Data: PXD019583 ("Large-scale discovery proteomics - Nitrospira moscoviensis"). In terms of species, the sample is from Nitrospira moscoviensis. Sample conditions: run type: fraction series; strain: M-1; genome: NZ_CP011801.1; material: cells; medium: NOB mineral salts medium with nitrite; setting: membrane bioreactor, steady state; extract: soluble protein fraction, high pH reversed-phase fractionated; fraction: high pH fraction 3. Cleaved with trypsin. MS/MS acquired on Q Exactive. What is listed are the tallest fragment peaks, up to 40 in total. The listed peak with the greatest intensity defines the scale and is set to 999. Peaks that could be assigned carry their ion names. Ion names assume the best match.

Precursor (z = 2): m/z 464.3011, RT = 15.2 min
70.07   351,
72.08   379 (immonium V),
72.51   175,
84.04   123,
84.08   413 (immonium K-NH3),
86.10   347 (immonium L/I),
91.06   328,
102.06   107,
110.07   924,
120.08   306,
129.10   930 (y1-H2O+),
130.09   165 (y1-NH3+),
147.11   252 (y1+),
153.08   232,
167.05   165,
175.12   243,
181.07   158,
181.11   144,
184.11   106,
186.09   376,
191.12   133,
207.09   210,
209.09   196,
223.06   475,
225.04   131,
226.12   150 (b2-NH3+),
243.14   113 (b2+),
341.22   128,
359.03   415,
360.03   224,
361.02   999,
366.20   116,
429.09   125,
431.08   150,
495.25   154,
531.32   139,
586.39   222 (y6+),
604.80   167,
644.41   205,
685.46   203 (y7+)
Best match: NKVVAGLVK (90%)
Chemical formula: C42H78N12O11
Matched intensity: 29%
Cleavages seen: 3 of 8
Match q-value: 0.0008
Protein's organism: Nitrospira moscoviensis
Precursor neutral mass: 926.588 Da
Stretches of unproven order: N1-K2, V4-V8